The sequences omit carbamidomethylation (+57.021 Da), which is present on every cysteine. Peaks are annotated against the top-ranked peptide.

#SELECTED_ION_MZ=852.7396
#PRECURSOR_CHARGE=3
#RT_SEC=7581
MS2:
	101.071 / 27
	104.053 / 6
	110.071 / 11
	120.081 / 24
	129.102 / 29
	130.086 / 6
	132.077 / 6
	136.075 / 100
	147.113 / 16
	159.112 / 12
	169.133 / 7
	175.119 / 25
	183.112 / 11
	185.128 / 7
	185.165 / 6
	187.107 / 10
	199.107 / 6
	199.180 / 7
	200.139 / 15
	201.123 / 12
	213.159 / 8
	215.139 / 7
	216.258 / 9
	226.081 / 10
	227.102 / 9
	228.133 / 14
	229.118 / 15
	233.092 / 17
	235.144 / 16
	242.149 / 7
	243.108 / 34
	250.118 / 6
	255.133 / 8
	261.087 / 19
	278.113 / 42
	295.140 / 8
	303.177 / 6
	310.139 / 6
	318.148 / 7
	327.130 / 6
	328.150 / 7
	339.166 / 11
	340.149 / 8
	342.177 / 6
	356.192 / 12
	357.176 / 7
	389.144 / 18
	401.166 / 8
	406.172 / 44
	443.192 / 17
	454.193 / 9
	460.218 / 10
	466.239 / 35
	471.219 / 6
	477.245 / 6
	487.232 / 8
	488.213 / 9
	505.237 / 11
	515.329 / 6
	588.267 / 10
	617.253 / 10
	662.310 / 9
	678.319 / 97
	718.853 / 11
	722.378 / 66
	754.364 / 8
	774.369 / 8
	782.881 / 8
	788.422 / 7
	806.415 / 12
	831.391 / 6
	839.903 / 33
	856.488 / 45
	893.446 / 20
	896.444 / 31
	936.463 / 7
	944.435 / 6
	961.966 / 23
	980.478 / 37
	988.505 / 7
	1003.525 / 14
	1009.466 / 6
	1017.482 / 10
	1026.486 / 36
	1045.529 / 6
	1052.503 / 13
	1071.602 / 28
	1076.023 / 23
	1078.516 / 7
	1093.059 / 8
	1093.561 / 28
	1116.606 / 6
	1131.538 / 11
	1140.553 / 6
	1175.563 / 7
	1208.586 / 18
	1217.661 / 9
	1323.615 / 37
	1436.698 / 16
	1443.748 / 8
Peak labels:
175.12 y1
678.32 y5
806.42 y6
893.45 y7
980.48 y8
1093.56 y9
1208.59 y10
1323.62 y11
662.31 y11(2+)
1436.70 y12
718.85 y12(2+)
782.88 y13(2+)
839.90 y14(2+)
896.44 y15(2+)
961.97 y16(2+)
1026.49 y17(2+)
1076.02 y18(2+)
278.11 b2
406.17 b3
505.24 b4
774.37 y13-17(2+)
831.39 y14-17(2+)
1017.48 y17-18(2+)
1131.54 y19-17(2+)
261.09 b2-17
389.14 b3-17
487.23 b4-18
488.21 b4-17
617.25 b5-17
250.12 a2
477.25 a4
183.11 internal LS-18
200.14 internal QV-28
201.12 internal LS
228.13 internal QV
229.12 internal VE
242.15 internal QI
243.11 internal NQ
339.17 internal QVE-18
342.18 internal NQV
356.19 internal LNQ
357.18 internal QVE
471.22 internal NQVE
101.07 imm(Q)
104.05 imm(M)
136.08 imm(Y)
Top candidate: YNQVEMLNQIDDLSSKPNYER
Match confidence: 0.99
Mods: none
Calculated monoisotopic mass: 2555.1962 Da
Mass error: +0.3 ppm
Explained intensity: 60%
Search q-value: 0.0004
Neutral mass: 2555.197 Da

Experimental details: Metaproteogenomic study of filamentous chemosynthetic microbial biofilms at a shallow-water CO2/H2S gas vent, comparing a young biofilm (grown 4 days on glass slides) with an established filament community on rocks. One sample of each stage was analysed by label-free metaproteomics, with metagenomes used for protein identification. Sample conditions: organism: microbial mat metagenome (Epsilon- and Gammaproteobacteria); material: filamentous microbial biofilm; setting: shallow-water marine gas vent, about 3 m depth; extract: total protein, Laemmli buffer and urea, in-gel trypsin digest; method: label-free nanoLC-MS/MS, C18, Q Exactive HF, data-dependent acquisition. Proteins were proteolysed with trypsin.